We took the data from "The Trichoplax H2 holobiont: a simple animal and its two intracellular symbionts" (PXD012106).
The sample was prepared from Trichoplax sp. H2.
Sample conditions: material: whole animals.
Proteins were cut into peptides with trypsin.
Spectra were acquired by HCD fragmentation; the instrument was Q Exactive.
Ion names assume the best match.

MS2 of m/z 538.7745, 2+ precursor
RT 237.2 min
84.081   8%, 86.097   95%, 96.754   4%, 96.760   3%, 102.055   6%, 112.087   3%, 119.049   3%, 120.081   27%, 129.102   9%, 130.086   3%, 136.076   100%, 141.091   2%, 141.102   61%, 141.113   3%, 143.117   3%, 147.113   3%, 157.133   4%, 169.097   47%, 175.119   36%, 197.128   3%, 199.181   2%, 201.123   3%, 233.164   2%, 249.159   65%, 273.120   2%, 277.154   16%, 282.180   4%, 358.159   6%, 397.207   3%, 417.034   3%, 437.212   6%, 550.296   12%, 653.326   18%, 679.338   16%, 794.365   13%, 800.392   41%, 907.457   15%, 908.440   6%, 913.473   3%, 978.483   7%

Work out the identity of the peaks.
[(175.12, "y1 +R"), (653.33, "y5"), (800.39, "y6 +F"), (913.47, "y7 +L"), (277.15, "b2 +YL"), (249.16, "a2"), (201.12, "int. LS"), (86.10, "imm(L/I)"), (112.09, "imm(R-NH3)"), (120.08, "imm(F)"), (136.08, "imm(Y)")]

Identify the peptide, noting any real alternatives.
YLFDYLSR (very high)

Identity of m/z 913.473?
The signal at m/z 913.473 is annotated y7: the last 7 residues (LFDYLSR), charge 1+.

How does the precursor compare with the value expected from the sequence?
The error is +0.6 ppm relative to the theoretical m/z of 538.7742.

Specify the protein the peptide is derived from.
Eukaryotic translation initiation factor 3 subunit E (TRIADDRAFT_50473, B3S263, Trichoplax adhaerens), residues 114 to 121.

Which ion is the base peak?
The m/z 136.076 peak is imm(Y), meaning the immonium ion of tyrosine.